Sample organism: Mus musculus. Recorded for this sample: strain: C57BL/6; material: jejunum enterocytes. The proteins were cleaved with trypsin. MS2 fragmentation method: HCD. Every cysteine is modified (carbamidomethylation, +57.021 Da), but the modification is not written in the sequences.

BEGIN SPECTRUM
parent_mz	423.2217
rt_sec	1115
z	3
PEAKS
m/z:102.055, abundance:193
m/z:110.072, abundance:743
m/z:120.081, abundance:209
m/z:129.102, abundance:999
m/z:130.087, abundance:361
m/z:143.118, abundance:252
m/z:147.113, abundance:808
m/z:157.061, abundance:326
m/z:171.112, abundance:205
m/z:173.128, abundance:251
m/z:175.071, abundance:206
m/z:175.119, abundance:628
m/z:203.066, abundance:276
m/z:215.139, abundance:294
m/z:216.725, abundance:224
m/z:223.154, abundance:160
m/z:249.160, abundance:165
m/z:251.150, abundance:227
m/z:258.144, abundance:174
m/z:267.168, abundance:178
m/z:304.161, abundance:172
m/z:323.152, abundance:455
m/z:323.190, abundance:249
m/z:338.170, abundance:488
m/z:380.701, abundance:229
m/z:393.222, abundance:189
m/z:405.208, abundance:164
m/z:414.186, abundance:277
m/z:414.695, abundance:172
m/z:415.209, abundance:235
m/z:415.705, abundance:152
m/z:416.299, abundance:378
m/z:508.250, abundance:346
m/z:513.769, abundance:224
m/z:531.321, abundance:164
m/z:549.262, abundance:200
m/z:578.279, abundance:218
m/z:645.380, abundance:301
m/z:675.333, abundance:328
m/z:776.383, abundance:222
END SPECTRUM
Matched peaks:
ion	m/z
y1	175.119
y5	549.262
a3	323.190
immonium E	102.055
immonium H	110.072
Putative peptide: HRGPLSASAESR - 0.60